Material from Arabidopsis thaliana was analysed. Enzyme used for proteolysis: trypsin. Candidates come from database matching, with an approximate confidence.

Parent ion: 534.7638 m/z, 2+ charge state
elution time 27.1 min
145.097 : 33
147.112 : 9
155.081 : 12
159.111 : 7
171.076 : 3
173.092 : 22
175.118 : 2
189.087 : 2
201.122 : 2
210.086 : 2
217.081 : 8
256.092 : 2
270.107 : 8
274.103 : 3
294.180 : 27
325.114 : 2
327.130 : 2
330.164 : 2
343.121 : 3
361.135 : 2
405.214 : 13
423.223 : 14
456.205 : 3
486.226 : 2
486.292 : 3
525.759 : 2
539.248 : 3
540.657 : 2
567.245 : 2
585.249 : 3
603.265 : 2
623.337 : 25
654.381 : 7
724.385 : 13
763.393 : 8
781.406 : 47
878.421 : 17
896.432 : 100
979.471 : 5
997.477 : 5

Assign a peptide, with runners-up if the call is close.
ATDGTSIEFK
Probability correct: 0.99

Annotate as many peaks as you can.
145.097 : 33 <a2>
147.112 : 9 <y1>
155.081 : 12 <b2-H2O>
159.111 : 7 <unknown>
171.076 : 3 <int(TS-H2O)>
173.092 : 22 <b2>
175.118 : 2 <unknown>
189.087 : 2 <int(TS)>
201.122 : 2 <int(SI)>
210.086 : 2 <unknown>
217.081 : 8 <int(TD)>
256.092 : 2 <int(TDG-H2O)>
270.107 : 8 <b3-H2O>
274.103 : 3 <int(TDG)>
294.180 : 27 <y2>
325.114 : 2 <unknown>
327.130 : 2 <b4-H2O>
330.164 : 2 <int(SIE)>
343.121 : 3 <unknown>
361.135 : 2 <int(DGTS)>
405.214 : 13 <y3-H2O>
423.223 : 14 <y3>
456.205 : 3 <unknown>
486.226 : 2 <unknown>
486.292 : 3 <unknown>
525.759 : 2 <precursor-H2O 2+>
539.248 : 3 <unknown>
540.657 : 2 <unknown>
567.245 : 2 <unknown>
585.249 : 3 <unknown>
603.265 : 2 <unknown>
623.337 : 25 <y5>
654.381 : 7 <unknown>
724.385 : 13 <y6>
763.393 : 8 <y7-H2O>
781.406 : 47 <y7>
878.421 : 17 <y8-H2O>
896.432 : 100 <y8>
979.471 : 5 <y9-H2O>
997.477 : 5 <y9>